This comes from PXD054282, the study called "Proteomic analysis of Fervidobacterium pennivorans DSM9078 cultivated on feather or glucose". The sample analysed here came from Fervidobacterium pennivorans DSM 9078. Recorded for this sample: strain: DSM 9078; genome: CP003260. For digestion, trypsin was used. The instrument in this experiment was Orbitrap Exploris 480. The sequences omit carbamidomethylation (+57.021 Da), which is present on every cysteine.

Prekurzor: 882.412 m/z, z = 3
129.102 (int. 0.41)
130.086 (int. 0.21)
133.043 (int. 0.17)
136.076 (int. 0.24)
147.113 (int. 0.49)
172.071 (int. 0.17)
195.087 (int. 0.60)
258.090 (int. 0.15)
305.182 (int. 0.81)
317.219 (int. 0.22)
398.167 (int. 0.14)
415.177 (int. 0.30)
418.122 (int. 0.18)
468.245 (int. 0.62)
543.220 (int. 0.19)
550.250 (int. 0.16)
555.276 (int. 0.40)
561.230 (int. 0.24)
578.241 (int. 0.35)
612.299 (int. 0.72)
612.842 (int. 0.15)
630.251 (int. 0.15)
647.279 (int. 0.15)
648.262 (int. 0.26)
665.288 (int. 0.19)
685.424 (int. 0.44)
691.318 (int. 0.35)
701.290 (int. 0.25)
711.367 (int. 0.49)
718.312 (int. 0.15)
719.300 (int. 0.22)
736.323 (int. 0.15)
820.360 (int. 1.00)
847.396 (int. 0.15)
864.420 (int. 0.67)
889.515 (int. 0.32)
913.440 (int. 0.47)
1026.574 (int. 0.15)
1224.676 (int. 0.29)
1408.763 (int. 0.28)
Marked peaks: 129.102 = y1-18 | 130.086 = y1-17 | 133.043 = immonium C(cam) | 136.076 = immonium Y | 147.113 = y1 | 195.087 = b2 | 258.090 = PC internal | 317.219 = y3 | 415.177 = b4 | 418.122 = PCC internal | 578.241 = b5 | 612.842 = y12^2+ | 685.424 = y7 | 691.318 = b6 | 820.360 = b7 | 889.515 = y9 | 913.440 = y17^2+ | 1026.574 = y10 | 1224.676 = y12 | 1408.763 = y14
Candidate peptides: {"HGGYYLEPCCPSPTHGFPGTLGIK": 0.99}
Modifications: only the fixed ones; Theoretical neutral mass: 2644.2203 Da; Matched intensity: 52%; Backbone bonds with an ion: 12 of 23; Protein: DUF3798 domain-containing protein (Ferpe_1690, H9UE05); Protein's organism: Fervidobacterium pennivorans; Precursor neutral mass: 2644.214 Da; Stretches of unproven order: H1-G2, G3-Y4, P8-C10, P11-S12, P13-T14, G16-F17, P18-L21, G22-I23